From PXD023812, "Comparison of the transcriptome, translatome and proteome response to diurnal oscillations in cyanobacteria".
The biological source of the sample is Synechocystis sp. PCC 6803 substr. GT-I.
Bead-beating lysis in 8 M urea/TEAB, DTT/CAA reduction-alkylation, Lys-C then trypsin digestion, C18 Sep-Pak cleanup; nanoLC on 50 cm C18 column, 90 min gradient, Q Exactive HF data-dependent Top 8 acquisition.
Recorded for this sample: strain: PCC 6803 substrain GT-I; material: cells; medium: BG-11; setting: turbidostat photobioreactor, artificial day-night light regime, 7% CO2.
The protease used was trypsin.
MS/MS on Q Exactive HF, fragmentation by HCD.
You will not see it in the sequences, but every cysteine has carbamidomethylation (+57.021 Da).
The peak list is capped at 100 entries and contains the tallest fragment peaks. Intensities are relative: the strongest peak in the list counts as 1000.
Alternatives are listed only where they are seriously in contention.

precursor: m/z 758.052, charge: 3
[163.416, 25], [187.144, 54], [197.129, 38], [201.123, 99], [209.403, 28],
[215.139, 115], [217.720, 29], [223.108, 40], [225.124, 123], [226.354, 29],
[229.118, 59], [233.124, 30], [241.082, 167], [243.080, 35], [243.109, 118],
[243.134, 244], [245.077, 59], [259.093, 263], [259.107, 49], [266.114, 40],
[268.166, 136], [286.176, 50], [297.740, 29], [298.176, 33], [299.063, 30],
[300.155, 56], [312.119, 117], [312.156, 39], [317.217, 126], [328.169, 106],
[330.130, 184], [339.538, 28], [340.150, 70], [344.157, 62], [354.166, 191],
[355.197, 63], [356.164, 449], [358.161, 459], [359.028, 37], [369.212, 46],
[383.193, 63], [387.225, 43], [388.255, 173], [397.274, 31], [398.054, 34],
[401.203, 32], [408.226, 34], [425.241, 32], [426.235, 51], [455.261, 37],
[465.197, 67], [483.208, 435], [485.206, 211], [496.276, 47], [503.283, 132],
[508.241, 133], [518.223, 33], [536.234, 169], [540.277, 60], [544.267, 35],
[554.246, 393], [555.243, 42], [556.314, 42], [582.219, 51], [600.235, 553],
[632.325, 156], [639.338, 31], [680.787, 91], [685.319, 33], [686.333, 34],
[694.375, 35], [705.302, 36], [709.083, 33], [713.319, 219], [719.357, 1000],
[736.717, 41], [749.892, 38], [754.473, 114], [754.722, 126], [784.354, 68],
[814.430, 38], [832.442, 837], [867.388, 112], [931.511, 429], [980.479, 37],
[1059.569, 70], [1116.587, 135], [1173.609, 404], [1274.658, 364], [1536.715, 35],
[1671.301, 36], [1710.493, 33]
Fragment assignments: 317.217: y3 +GLK, 388.255: y4 +A, 503.283: y5 +D, 632.325: y6 +E, 719.357: y7 +S, 832.442: y8 +I, 931.511: y9 +V, 1059.569: y10 +Q, 1116.587: y11 +G, 1173.609: y12 +G, 1274.658: y13 +T, 694.375: y14++ +L, 243.080: b2 +[Gln->pyro-Glu]-QM, 356.164: b3 +L, 485.206: b4 +E, 600.235: b5 +D, 713.319: b6 +I, 784.354: b7 +A, 814.430: y8-H2O, 582.219: b5-H2O, 867.388: b8-H2O, 980.479: b9-H2O, 328.169: a3, 685.319: a6, 187.144: int TL-CO, 197.129: int TL-H2O, 201.123: int IS, 215.139: int TL, 225.124: int LE-H2O, 229.118: int DI, 243.109: int GGQ, 243.134: int LE, 245.077: int ED, 268.166: int IAT-H2O, 286.176: int IAT, 300.155: int DIA, 340.150: int LED-H2O, 344.157: int TGGQ, 358.161: int LED, 387.225: int ATLT, 401.203: int DIAT
Top candidate: [Gln->pyro-Glu]-QMLEDIATLTGGQVISEDAGLK (confidence 0.99)
Calculated monoisotopic mass: 2271.1304 Da; Share of listed intensity explained: 66%; Source protein: Chaperonin GroEL 1 (groEL1, Q05972); Position in protein: 286-307; Protein's organism: Synechocystis sp.; Measured neutral mass: 2271.134 Da